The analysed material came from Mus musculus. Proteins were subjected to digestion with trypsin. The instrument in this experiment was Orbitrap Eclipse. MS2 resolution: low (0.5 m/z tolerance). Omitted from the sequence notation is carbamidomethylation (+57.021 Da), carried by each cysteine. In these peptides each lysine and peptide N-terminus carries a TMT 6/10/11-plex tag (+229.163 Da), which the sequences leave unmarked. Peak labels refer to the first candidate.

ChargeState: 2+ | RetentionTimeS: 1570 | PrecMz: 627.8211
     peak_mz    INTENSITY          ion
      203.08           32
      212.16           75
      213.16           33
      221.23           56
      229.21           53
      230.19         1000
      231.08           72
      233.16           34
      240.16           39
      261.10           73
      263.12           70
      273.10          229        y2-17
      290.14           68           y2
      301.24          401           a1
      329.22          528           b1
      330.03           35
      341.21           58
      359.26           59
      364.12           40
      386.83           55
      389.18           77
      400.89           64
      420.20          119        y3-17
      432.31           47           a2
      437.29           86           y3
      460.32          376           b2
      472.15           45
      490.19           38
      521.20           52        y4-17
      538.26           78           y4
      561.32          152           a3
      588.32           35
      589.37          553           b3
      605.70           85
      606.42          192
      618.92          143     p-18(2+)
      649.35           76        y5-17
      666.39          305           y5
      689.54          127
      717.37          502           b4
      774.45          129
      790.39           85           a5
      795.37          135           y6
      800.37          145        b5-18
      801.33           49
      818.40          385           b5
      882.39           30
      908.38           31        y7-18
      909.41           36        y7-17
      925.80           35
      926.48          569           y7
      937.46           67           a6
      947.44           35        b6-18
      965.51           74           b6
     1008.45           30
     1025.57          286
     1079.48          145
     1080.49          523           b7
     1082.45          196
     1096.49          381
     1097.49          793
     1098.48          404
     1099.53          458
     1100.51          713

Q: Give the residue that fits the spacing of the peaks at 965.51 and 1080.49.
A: Difference 114.98, in line with aspartate (D) (residue mass 115.03).

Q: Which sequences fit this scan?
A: VMEQTFDR (0.99)